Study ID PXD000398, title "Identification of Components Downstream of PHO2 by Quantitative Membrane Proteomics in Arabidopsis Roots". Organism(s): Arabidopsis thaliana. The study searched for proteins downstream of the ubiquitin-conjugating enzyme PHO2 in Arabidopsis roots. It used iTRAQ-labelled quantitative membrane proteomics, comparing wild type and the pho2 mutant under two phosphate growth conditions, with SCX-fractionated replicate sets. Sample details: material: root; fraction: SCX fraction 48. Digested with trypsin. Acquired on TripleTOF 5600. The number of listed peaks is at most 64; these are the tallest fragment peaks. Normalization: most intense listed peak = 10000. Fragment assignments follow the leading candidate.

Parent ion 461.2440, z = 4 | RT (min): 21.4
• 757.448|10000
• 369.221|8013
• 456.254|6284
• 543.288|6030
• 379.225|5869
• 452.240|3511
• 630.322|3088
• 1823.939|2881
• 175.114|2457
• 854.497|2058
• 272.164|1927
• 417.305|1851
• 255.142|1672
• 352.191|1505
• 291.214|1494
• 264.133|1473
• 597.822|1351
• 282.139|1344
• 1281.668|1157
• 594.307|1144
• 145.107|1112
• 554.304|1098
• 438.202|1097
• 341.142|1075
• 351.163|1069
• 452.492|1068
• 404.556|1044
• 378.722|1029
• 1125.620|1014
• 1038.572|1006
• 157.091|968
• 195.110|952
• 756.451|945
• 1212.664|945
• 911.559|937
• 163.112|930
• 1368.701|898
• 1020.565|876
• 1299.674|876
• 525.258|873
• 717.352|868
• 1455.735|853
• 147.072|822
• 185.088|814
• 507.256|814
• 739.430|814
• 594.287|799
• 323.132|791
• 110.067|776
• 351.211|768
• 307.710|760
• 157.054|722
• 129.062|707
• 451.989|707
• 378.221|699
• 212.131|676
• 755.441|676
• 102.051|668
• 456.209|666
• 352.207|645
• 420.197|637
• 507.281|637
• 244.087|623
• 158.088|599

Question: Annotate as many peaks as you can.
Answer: 255.142: y2-NH3, 341.142: internal PQD, 351.211: y3-H2O, 352.191: y3-NH3, 369.221: y3, 379.225: b4(2+), 417.305: b1, 456.209: internal PPSSS, 456.254: y4, 543.288: y5, 554.304: b8-H2O(2+), 597.822: b9-H2O(2+), 630.322: y6, 717.352: y7, 739.430: b4-H2O, 757.448: b4, 854.497: b5, 1020.565: b7-H2O, 1038.572: b7, 1125.620: b8, 1212.664: b9, 1281.668: b10-H2O, 1299.674: b10, 1368.701: b11-H2O, 1455.735: b12-H2O

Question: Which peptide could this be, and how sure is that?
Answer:
#1 (itraq4)-K(itraq4)PQDPPSSSSSSPPR (confidence 0.99)

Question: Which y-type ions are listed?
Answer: y3, y4, y5, y6 and y7.

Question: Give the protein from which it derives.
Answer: Transmembrane protein (Q9FG69), residues 31 to 45 (not unique: other genes encoding it, 2).

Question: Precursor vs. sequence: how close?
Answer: Compared with the calculated m/z (461.2453), the error amounts to -2.9 ppm.